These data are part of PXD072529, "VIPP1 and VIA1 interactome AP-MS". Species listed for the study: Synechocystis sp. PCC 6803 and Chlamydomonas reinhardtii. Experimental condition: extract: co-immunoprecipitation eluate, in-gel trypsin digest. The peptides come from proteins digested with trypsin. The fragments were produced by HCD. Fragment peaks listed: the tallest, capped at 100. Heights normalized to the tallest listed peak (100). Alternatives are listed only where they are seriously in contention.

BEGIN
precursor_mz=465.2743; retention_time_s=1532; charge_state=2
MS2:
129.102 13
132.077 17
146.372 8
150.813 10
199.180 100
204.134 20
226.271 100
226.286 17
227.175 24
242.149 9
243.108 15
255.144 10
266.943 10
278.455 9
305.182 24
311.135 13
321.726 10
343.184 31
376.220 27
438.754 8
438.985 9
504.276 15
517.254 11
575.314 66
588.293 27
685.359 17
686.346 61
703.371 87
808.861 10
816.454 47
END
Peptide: ILQAQATGK
Confidence: 99%
Formula: C40H72N12O13
Error: -0.1 ppm
Bonds covered: 7 of 8
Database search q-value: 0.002
Protein match: Chlorophyll a-b binding protein, chloroplastic (LhcI-3, Q75VY8)
Position in protein: 201-209
Observed mass: 928.534 Da
Assigned peaks: 204.134 [y2], 305.182 [y3], 376.220 [y4], 504.276 [y5], 575.314 [y6], 703.371 [y7], 816.454 [y8], 227.175 [b2], 129.102 [y1-H2O], 685.359 [y7-H2O], 686.346 [y7-NH3], 343.184 [y7-H2O++], 199.180 [a2], 242.149 [LQ internal]